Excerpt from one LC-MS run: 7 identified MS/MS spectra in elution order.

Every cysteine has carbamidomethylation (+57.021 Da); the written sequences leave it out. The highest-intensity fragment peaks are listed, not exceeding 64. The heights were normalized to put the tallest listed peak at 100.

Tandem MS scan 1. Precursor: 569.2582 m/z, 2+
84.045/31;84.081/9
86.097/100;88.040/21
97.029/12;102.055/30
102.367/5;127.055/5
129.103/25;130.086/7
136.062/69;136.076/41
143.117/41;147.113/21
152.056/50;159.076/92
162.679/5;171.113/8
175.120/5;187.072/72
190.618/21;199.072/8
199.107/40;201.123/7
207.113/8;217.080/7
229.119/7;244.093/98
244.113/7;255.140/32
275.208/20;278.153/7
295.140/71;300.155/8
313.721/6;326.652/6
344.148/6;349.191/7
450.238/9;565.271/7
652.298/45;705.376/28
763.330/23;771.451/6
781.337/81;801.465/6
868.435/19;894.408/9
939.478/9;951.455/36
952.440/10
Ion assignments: y1 +K (147.113) | y2 +M (278.153) | y3 +A (349.191) | y4 +T (450.238) | y5 +D (565.271) | y6 +S (652.298) | y6(2+) (326.652) | y7 +E (781.337) | y9 +GL (951.455) | b2 +DA (187.072) | b3 +G (244.093) | y1-18 (129.103) | y1-17 (130.086) | y7-18 (763.330) | a1 (88.040) | a2 (159.076) | GL-28 internal (143.117) | GL internal (171.113) | ES-18 internal (199.072) | ES internal (217.080) | GLE internal (300.155) | imm. E-18 (84.045) | imm. K-17 (84.081) | imm. L/I (86.097) | imm. E (102.055)
Best hit: DAGLESDTAMK
Est. probability: 99%
Calculated monoisotopic mass: 1136.5020 Da | Explained intensity: 61% | Bond coverage: 9 of 10 | From protein: Nucleolar RNA helicase 2 (DDX21, Q9NR30) | Order not fixed by the main ion series: D1-A2

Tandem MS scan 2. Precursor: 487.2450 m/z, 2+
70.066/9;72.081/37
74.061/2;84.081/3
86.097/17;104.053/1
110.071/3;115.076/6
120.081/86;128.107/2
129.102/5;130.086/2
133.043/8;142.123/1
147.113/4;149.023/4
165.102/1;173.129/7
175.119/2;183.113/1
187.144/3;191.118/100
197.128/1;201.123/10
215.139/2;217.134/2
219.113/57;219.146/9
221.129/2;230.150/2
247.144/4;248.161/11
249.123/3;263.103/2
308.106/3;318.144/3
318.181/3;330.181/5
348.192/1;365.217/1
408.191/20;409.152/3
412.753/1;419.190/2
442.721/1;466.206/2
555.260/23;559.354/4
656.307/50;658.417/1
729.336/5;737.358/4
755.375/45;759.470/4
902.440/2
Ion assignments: y1 +K (147.113) | y2 +T (248.161) | y3 +C (408.191) | y4 +F (555.260) | y5 +T (656.307) | y6 +V (755.375) | y7 +F (902.440) | b2 +AF (219.113) | b3 +V (318.181) | y1-18 (129.102) | y1-17 (130.086) | y2-18 (230.150) | y7-18(2+) (442.721) | a2 (191.118) | VT-28 internal (173.129) | VT-18 internal (183.113) | VT internal (201.123) | TF-28 internal (221.129) | FV internal (247.144) | TF internal (249.123) | FC internal (308.106) | FVT-18 internal (330.181) | FVT internal (348.192) | TFC internal (409.152) | imm. V (72.081) | imm. T (74.061) | imm. K-17 (84.081) | imm. F (120.081) | imm. C(cam) (133.043)
Best hit: AFVTFCTK
Est. probability: 99%
Calculated monoisotopic mass: 972.4739 Da | Explained intensity: 85% | Bond coverage: 7 of 7 | From protein: Heterogeneous nuclear ribonucleoprotein Q (SYNCRIP, O60506) | Order not fixed by the main ion series: none

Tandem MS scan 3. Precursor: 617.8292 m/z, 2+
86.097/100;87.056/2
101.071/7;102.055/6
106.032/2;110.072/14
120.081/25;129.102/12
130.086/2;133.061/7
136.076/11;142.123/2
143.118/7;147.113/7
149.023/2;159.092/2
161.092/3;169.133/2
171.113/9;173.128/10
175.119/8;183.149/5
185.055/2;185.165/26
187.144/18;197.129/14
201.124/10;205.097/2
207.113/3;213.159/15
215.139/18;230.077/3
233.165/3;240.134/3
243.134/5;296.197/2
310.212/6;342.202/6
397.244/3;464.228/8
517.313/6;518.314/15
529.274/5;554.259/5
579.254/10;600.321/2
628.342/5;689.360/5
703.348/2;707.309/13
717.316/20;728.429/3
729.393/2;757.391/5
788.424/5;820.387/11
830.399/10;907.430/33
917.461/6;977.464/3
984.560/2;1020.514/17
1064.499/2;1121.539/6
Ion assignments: y1 +R (175.119) | y4 +MAS (464.228) | y5 +D (579.254) | y6 +Q (707.309) | y8 +SL (907.430) | y9 +L (1020.514) | b2 +LT (215.139) | b2-18 (197.129) | b3-18 (310.212) | b4-18 (397.244) | a2 (187.144) | LS-28 internal (173.128) | LS internal (201.124) | imm. L/I (86.097) | imm. Q (101.071)
Best hit: LTLSLQDMASR
Est. probability: 99%
Calculated monoisotopic mass: 1233.6387 Da | Explained intensity: 47% | Bond coverage: 6 of 10 | From protein: COP9 signalosome complex subunit 3 (COPS3, Q9UNS2) | Order not fixed by the main ion series: L1-T2, S4-L5, M8-S10

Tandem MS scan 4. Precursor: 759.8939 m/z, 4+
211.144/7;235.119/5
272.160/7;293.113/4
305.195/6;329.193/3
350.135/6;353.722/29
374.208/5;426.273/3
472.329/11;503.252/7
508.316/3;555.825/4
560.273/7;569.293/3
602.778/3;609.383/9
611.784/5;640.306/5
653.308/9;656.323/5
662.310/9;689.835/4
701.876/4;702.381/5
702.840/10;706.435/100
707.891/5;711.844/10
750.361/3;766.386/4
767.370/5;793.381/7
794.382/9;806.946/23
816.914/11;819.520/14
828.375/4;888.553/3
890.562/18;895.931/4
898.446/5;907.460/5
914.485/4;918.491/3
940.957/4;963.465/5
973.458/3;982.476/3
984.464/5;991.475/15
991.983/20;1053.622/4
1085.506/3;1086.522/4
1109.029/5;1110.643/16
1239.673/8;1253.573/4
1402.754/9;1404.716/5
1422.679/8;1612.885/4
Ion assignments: y4 (472.329) | y5 +H (609.383) | y5(2+) (305.195) | y6 +P (706.435) | y6(2+) (353.722) | y7 +L (819.520) | y8 +A (890.562) | y9 +Y (1053.622) | y10 +G (1110.643) | y10(2+) (555.825) | y12 +YE (1402.754) | y12(2+) (701.876) | y14 +PI (1612.885) | y14(2+) (806.946) | PI internal (211.144) | PH internal (235.119) | YE internal (293.113) | YEG internal (350.135) | PIY internal (374.208) | PIYE internal (503.252) | PIYEG internal (560.273) | y12(2+) isotope (702.381)
Best hit: [+43.0058]-GIVMDSGDGVTHIVPIYEGYALPHAILR
Est. probability: 90%
Calculated monoisotopic mass: 3035.5539 Da | Explained intensity: 55% | Bond coverage: 9 of 27 | From protein: Beta-actin-like protein 2 (ACTBL2, Q562R1) | Order not fixed by the main ion series: G1-V14, P15-I16, Y17-E18, A25-R28

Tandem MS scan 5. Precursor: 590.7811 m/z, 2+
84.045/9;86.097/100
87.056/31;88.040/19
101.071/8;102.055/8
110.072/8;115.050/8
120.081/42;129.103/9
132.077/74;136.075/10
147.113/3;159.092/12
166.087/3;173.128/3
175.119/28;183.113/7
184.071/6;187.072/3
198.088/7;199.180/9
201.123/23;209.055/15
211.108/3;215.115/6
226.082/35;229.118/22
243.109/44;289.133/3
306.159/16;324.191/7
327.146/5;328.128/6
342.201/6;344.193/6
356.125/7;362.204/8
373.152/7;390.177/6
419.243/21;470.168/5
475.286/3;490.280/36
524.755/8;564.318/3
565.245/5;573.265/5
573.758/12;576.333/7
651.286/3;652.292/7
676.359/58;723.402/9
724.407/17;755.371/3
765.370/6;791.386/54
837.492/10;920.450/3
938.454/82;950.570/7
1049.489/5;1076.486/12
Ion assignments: y1 +R (175.119) | y2 +M (306.159) | y3 +L (419.243) | y4 +A (490.280) | y5 +W (676.359) | y6 +D (791.386) | y7 +F (938.454) | b2 +NQ (243.109) | b3 +F (390.177) | y2-17 (289.133) | y7-18 (920.450) | y8-17 (1049.489) | y8-18(2+) (524.755) | b2-17 (226.082) | b3-17 (373.152) | a1 (87.056) | a2 (215.115) | imm. Q-17 (84.045) | imm. L/I (86.097) | imm. D (88.040) | imm. Q (101.071) | imm. F (120.081) | imm. W (159.092)
Best hit: NQFDWALMR
Est. probability: 99%
Calculated monoisotopic mass: 1179.5495 Da | Explained intensity: 63% | Bond coverage: 7 of 8 | From protein: Leucine-rich PPR motif-containing protein, mitochondrial (LRPPRC, P42704) | Order not fixed by the main ion series: N1-Q2

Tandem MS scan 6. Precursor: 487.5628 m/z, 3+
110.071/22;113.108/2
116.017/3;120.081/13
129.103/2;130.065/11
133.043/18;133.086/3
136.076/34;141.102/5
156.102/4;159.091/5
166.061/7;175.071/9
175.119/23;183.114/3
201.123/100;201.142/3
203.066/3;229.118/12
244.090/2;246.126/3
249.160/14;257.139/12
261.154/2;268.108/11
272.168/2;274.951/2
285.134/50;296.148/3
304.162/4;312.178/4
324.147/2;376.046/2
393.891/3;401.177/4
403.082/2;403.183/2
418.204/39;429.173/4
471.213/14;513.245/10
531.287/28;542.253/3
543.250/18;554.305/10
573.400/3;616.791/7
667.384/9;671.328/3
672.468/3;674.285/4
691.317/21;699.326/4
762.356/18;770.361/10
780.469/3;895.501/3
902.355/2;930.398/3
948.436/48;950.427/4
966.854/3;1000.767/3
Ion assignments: y1 +R (175.119) | y2 +E (304.162) | y3 +N (418.204) | y4 +L (531.287) | y5 +C (691.317) | y6 +A (762.356) | y7 +W (948.436) | y8(2+) +H (543.250) | y9(2+) +F (616.791) | b2 +DL (229.118) | b4 +FH (513.245) | b5 +W (699.326) | b6 +A (770.361) | b7 +C (930.398) | y3-17 (401.177) | y4-18(2+) (257.139) | a2 (201.123) | a5 (671.328) | FH internal (285.134) | HW-28 internal (296.148) | HW internal (324.147) | FHW internal (471.213) | FHWA internal (542.253) | imm. H (110.071) | imm. F (120.081) | imm. C(cam) (133.043) | imm. W (159.091)
Best hit: DLFHWACLNER
Est. probability: 99%
Calculated monoisotopic mass: 1459.6667 Da | Explained intensity: 72% | Bond coverage: 9 of 10 | From protein: Zinc finger protein-like 1 (ZFPL1, O95159) | Order not fixed by the main ion series: D1-L2
Likely interfering peptide: YLSSLDLLLEHR/3 at m/z 486.94, with y2 (312.178) | y4 (554.305) | y5 (667.384) | y6 (780.469) | y7 (895.501)

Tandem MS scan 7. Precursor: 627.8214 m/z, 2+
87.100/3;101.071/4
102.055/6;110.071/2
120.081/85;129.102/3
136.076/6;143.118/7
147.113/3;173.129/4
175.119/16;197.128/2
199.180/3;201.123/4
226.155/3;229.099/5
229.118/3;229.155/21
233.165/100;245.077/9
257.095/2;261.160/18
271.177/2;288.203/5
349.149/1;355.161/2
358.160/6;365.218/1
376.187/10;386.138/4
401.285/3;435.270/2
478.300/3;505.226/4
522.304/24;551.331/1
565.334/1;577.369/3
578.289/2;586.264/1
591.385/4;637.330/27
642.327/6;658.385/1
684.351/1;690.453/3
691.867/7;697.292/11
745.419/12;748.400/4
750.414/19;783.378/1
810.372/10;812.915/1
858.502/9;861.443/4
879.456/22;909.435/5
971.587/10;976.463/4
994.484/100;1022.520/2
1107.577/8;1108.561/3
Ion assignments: y1 +R (175.119) | y2 +L (288.203) | y3 +F (435.270) | y4 +S (522.304) | y5 +D (637.330) | y6 +I (750.414) | y7 +E (879.456) | y8 +D (994.484) | y9 +I (1107.577) | b2 +FI (261.160) | b3 +D (376.187) | b4 +E (505.226) | y2-17 (271.177) | y7-18 (861.443) | a2 (233.165) | ID-28 internal (201.123) | ID internal (229.118) | DE internal (245.077) | IDE internal (358.160) | imm. E (102.055) | imm. F (120.081)
Best hit: FIDEIDSFLR
Est. probability: 99%
Calculated monoisotopic mass: 1253.6292 Da | Explained intensity: 72% | Bond coverage: 9 of 9 | From protein: Outer mitochondrial transmembrane helix translocase (ATAD1, Q8NBU5) | Order not fixed by the main ion series: none

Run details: Derived from Homo sapiens. Sample conditions: run type: fraction series; strain: Hep3B; material: cells; health: hepatocellular carcinoma; method: Q Exactive, data-dependent LC-MS/MS; fraction: fraction 12. Fragment ions were generated by HCD.